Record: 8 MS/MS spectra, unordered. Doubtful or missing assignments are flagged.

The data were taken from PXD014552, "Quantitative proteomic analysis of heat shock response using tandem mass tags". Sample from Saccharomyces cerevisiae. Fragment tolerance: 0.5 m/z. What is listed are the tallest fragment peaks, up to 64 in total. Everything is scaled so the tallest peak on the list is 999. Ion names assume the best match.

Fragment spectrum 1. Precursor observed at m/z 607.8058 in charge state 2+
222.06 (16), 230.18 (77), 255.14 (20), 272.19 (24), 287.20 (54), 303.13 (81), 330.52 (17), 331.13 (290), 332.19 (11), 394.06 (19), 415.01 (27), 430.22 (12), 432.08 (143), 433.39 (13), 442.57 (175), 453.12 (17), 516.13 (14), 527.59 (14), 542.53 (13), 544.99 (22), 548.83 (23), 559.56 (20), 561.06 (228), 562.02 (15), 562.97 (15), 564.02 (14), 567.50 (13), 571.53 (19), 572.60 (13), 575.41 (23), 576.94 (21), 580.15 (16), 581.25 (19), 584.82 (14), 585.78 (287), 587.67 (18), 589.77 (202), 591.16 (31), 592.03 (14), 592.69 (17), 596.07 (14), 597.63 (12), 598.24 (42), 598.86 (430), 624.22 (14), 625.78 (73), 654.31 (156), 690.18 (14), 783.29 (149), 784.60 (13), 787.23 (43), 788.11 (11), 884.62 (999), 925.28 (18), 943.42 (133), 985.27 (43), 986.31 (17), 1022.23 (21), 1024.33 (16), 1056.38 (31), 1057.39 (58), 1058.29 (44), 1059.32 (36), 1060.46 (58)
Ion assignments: 255.14 = y2-NH3 | 303.13 = a1 | 331.13 = b1 | 415.01 = y3-NH3 | 432.08 = y3 | 442.57 = y7^2 | 561.06 = y4 | 562.02 = y4 13C | 598.86 = parent-H2O^2 | 654.31 = b4 | 783.29 = b5 | 787.23 = y6 | 788.11 = y6 13C | 943.42 = b6
Possible sequences:
#1 [TMT6plex]-TPPEEC[Carbamidomethyl]PR (prob. 99%)
Order taken from the database: P3-E4, P7-R8

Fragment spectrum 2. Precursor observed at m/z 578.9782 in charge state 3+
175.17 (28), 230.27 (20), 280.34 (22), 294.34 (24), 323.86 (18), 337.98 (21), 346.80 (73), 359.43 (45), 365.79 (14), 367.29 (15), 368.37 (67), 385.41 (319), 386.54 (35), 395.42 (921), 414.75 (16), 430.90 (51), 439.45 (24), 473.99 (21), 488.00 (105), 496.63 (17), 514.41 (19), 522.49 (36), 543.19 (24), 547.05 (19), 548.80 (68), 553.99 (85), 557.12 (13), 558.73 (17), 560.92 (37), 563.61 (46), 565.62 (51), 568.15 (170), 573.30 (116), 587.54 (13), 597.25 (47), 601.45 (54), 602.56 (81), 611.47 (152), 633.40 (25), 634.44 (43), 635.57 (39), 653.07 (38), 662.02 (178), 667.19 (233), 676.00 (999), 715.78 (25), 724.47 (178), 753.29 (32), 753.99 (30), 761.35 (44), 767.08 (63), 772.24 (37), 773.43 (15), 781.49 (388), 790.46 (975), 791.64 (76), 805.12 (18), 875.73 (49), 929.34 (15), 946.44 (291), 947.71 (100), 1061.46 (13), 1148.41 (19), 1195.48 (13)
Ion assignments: 175.17 = y1 | 294.34 = b1^2 | 337.98 = b2^2 | 368.37 = y3-NH3 | 385.41 = y3 | 386.54 = y3 13C | 395.42 = b3^2 | 430.90 = b4^2 | 473.99 = y8^2 | 488.00 = b5^2 | 522.49 = y9-H2O^2 | 568.15 = b6^2 | 573.30 = parent-H2O^3 | 587.54 = b1 | 601.45 = y5 | 602.56 = b7-H2O^2 | 611.47 = b7^2 | 667.19 = b8-H2O^2 | 676.00 = b8^2 | 724.47 = b9^2 | 761.35 = y6 | 946.44 = y8
Possible sequences:
#1 [TMT6plex]-K[TMT6plex]SDANC[Carbamidomethyl]SEPLR (prob. 99%)
Order taken from the database: none

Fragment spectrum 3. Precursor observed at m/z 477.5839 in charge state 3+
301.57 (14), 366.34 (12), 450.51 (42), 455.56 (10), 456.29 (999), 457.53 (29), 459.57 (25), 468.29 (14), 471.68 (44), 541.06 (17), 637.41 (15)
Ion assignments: -
Possible sequences: not identified

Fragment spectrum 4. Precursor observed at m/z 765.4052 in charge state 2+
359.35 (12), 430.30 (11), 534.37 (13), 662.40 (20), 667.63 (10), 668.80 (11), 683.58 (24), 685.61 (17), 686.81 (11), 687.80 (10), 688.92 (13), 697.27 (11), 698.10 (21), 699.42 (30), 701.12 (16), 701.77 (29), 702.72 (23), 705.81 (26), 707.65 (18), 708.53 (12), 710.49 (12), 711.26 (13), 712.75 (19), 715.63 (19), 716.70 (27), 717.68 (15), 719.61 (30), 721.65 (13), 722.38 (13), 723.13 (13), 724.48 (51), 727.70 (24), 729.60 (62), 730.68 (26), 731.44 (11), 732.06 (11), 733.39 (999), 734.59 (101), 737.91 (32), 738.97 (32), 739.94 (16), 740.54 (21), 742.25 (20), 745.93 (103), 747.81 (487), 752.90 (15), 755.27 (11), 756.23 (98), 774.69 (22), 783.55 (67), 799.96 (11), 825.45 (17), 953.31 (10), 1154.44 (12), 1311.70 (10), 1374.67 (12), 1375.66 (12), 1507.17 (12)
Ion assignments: -
Possible sequences: none found

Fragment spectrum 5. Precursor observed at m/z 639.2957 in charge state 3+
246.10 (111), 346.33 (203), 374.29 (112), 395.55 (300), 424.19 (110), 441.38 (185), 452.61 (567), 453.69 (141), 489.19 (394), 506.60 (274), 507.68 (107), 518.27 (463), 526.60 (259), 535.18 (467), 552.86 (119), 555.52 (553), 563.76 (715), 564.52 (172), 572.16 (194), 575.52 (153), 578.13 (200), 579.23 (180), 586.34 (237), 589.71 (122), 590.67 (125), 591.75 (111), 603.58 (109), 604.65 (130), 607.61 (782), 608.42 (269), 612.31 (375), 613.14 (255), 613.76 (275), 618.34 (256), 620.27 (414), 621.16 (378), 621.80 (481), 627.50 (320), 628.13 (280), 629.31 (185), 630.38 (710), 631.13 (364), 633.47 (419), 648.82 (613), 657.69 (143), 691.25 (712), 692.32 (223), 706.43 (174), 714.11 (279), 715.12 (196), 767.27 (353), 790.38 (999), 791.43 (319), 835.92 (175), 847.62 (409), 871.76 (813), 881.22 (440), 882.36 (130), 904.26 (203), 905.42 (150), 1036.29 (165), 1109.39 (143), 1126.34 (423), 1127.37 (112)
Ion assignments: 246.10 = y2 | 374.29 = y3 | 441.38 = y7^2 | 452.61 = b7^2 | 489.19 = y4 | 506.60 = y8^2 | 518.27 = b8^2 | 535.18 = y9^2 | 563.76 = y10^2 | 575.52 = b9^2 | 578.13 = b3 | 620.27 = y5 | 633.47 = parent-H2O^3 | 648.82 = b10^2 | 691.25 = b4 | 692.32 = b4 13C | 767.27 = y6 | 790.38 = b5 | 791.43 = b5 13C | 835.92 = b13^2 | 871.76 = b14^2 | 881.22 = y7 | 882.36 = y7 13C | 1109.39 = y10-NH3 | 1126.34 = y10 | 1127.37 = y10 13C
Possible sequences:
#1 [TMT6plex]-STC[Carbamidomethyl]IVGGMNM[Oxidation]MDQAR (prob. 98%)
Order taken from the database: S1-C3

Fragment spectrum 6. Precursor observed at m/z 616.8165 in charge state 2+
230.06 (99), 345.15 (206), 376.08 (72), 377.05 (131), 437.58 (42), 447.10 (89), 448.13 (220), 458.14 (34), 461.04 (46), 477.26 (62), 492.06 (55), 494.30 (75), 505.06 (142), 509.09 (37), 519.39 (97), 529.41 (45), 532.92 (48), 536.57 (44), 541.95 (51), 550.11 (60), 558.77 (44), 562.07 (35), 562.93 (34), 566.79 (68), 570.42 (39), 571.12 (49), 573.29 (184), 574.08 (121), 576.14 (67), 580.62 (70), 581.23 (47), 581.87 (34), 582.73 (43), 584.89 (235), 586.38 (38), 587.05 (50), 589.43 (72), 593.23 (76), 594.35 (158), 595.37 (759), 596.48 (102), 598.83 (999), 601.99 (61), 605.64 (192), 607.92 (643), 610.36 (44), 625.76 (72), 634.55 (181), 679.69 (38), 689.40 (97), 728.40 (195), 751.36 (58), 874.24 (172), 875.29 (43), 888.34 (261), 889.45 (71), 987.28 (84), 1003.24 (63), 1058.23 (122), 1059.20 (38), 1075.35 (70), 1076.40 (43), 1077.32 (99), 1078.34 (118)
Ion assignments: 345.15 = b1 | 477.26 = a2 | 505.06 = b2 | 607.92 = parent-H2O^2 | 689.40 = b4 | 728.40 = y7 | 874.24 = b6 | 875.29 = b6 13C | 888.34 = y8 | 889.45 = y8 13C | 987.28 = b7 | 1058.23 = b8 | 1059.20 = b8 13C
Possible sequences:
#1 [TMT6plex]-DC[Carbamidomethyl]PSGQLAR (prob. 99%)
Order taken from the database: P3-S4, G5-Q6

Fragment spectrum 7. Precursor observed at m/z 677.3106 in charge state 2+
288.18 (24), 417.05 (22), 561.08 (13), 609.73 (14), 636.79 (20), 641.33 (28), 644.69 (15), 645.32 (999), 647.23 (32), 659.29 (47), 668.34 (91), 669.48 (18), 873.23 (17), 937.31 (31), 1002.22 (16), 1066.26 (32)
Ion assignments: -
Possible sequences: unidentified

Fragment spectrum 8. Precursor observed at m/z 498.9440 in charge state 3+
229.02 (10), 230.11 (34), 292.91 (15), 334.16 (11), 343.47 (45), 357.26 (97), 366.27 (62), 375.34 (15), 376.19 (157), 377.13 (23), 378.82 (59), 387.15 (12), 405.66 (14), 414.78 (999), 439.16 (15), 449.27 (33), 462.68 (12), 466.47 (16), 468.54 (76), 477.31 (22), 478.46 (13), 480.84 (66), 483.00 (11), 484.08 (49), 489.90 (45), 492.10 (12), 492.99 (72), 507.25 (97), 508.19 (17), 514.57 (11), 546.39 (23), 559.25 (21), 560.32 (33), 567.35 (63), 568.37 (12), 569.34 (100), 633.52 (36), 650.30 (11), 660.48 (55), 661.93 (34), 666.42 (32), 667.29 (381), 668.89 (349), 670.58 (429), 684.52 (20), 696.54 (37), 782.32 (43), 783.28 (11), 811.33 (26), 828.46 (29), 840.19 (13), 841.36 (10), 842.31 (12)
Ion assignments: 357.26 = b4^2 | 376.19 = y1 | 377.13 = y1 13C | 414.78 = b5^2 | 507.25 = y2 | 508.19 = y2 13C | 560.32 = b7^2 | 567.35 = b3-NH3 | 568.37 = b3-NH3 13C | 667.29 = y3 | 782.32 = y4 | 783.28 = y4 13C | 828.46 = b5
Possible sequences:
#1 [TMT6plex]-RVVEDC[Carbamidomethyl]MK[TMT6plex] (prob. 99%)
Order taken from the database: R1-E4